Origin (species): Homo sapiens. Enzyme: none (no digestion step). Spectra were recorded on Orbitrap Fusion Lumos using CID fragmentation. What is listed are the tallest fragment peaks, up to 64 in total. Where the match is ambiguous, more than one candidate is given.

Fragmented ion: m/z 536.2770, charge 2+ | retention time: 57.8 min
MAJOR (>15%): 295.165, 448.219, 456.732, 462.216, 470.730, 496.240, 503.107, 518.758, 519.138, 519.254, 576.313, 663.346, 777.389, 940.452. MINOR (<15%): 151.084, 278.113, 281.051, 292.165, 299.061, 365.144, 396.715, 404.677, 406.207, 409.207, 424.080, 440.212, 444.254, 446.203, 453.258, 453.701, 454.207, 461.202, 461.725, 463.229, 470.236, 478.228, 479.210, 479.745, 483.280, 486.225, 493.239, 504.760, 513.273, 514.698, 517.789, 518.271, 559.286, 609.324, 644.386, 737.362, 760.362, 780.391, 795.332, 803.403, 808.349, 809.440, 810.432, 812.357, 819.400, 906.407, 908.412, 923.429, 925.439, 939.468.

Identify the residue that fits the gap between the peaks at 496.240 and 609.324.
It works out to 113.084, which fits leucine or isoleucine (L/I) (residue mass 113.084).

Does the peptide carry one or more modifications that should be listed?
None.

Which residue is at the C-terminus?
Leucine or isoleucine (L/I)

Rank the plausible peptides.
  KYGNLSNYL [0.99]

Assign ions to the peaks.
int NY = 278.113, b2 = 292.165, y2 = 295.165, int SNY = 365.144, y3 = 409.207, b4-NH3 = 446.203, int YGNL = 448.219, b8-H2O(2+) = 461.725, b8-NH3(2+) = 462.216, b4 = 463.229, b8(2+) = 470.730, y4-H2O = 478.228, y4-NH3 = 479.210, y4 = 496.240, b5-NH3 = 559.286, b5 = 576.313, y5 = 609.324, b6 = 663.346, b7-NH3 = 760.362, b7 = 777.389, y7 = 780.391, b8-NH3 = 923.429, y8-H2O = 925.439, b8 = 940.452

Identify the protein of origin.
Vascular endothelial growth factor receptor 1 (FLT1, P17948), residues 913 to 921.

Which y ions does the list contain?
y2, y3, y4, y5 and y7.

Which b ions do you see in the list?
b2, b4, b5, b6, b7 and b8.